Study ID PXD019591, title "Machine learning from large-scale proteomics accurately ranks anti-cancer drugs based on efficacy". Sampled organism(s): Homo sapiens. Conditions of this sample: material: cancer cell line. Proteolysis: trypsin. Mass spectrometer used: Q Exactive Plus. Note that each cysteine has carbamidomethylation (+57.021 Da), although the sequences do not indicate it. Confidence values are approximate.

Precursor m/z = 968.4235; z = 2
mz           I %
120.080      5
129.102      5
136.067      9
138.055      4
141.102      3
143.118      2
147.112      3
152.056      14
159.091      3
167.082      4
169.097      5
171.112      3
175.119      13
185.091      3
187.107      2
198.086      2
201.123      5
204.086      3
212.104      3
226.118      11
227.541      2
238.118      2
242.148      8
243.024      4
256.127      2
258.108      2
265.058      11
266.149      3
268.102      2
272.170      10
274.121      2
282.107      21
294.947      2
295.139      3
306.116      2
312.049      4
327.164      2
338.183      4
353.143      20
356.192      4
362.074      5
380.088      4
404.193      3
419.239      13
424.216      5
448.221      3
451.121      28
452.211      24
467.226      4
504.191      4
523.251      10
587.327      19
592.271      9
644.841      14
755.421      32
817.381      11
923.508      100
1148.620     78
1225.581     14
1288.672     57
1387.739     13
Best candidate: S(+79.97)PDAVAS(+79.97)PGAPAPAPAPFR
Reliability: high
Molecular formula: C80H124N22O30P2
Calculated mass: 1934.8329 Da
Precursor mass error: -0.2 ppm
Explained intensity: 77%
Backbone bonds with an ion: 9 of 18
From protein: Homeobox protein unc-4 homolog (UNCX, A6NJT0)
Residues: 443-461
Species: Homo sapiens
Order not shown by the fragments: S1-P2, V5-S7, P8-A10, P11-A12, P13-A14, P15-A16, P17-F18
Fragment annotation:
| m/z | ion |
|---|---|
| 923.508 | y_9 |
| 1148.620 | y_12 |
| 1288.672 | y_14-H3PO4 |
| 755.421 | y_7 |
| 451.121 | b_4 |
| 452.211 | b_5-H3PO4 |
| 282.107 | b_3-H3PO4 |
| 353.143 | b_4-H3PO4 |
| 587.327 | y_5 |
| 644.841 | y_14-H3PO4++ |
| 419.239 | y_3 |
| 1387.739 | y_15-H3PO4 |
| 175.119 | y_1 |
| 265.058 | b_2 |
| 226.118 | internal PGA |
| 523.251 | b_6-H3PO4 |
| 242.148 | internal AVA |
| 362.074 | b_3-H2O |
| 169.097 | internal AP |
| 120.080 | imm F |
| 167.082 | b_2-H3PO4 |
| 380.088 | b_3 |
| 141.102 | internal AP-CO |
| 171.112 | internal AV |
| 266.149 | internal PAP |
| 143.118 | internal AV-CO |